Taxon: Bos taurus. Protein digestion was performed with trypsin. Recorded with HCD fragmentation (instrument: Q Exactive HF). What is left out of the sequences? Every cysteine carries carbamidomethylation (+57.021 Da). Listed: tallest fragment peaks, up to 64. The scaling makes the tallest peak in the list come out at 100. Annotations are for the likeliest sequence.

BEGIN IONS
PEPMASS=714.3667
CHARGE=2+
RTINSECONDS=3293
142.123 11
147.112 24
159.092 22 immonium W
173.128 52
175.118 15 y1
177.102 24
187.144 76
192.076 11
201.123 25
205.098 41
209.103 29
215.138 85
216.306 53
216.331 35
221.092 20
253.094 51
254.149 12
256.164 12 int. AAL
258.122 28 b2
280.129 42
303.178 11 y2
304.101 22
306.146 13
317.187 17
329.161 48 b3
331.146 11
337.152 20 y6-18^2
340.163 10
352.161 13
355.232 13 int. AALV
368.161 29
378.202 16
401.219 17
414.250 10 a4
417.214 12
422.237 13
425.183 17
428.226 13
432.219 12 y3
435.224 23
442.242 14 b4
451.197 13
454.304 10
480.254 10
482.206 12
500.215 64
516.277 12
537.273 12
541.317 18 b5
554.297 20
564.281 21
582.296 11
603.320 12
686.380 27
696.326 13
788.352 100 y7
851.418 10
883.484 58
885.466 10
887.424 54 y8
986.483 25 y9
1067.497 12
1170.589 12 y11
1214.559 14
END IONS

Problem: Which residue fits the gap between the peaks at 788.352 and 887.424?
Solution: The separation is 99.072, consistent with valine (V) at residue mass 99.068.

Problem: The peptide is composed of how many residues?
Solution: Residue count: 13.

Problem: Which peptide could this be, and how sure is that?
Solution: WAALVVPSGDEQR
Confidence in the match: 98%
Lower-ranked matches: nothing close

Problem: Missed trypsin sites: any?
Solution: It has none.

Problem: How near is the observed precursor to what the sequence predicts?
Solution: Calculation gives m/z 714.3675, hence an error of -1.1 ppm.

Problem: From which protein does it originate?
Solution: BOLA class I histocompatibility antigen, alpha chain BL3-6 (P13752), residues 265 to 277 (shared; other genes: 2).